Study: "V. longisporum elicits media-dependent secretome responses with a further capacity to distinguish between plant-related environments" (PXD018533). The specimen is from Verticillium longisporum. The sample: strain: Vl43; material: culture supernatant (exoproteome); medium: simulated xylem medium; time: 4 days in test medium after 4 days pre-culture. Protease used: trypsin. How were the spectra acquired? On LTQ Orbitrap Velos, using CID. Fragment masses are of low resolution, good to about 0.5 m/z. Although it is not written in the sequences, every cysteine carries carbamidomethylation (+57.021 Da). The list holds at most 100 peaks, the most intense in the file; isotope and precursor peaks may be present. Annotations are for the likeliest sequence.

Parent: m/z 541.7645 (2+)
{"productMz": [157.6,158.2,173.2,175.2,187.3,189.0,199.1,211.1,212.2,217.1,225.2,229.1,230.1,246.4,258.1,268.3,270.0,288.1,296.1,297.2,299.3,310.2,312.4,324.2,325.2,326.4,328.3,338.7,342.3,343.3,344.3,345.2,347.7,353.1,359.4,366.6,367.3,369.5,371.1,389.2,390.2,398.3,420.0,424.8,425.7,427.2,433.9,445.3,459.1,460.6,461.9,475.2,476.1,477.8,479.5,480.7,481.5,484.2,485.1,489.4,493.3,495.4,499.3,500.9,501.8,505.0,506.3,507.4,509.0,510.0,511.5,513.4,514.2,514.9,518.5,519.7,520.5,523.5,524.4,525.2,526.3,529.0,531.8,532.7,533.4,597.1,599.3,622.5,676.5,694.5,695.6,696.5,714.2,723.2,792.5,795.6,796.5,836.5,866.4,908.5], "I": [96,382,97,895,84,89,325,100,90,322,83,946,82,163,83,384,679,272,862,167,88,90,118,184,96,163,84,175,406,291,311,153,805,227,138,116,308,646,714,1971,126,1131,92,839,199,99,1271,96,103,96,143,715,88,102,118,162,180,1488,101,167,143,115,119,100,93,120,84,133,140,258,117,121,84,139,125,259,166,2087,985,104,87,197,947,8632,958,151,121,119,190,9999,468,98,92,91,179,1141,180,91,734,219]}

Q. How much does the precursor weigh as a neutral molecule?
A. 1081.514 Da, where the mass equals 2 times (m/z − 1.00728).

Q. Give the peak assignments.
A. [(175.2, "y1 +R"), (369.5, "y3 +GH"), (484.2, "y4 +D"), (694.5, "y6 +PI"), (347.7, "y6^2"), (795.6, "y7 +T"), (398.3, "y7^2"), (866.4, "y8 +A"), (433.9, "y8^2"), (217.1, "b2 +DT"), (288.1, "b3 +A"), (389.2, "b4 +T"), (908.5, "b9"), (158.2, "y1-NH3"), (424.8, "y8-H2O^2"), (199.1, "b2-H2O"), (371.1, "b4-H2O"), (532.7, "precursor-H2O^2"), (390.2, "b4+i"), (485.1, "y4+i"), (695.6, "y6+i"), (796.5, "y7+i")]

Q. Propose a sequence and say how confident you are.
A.
1. DTATPIDGHR: 99%

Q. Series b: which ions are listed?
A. b2, b3, b4 and b9.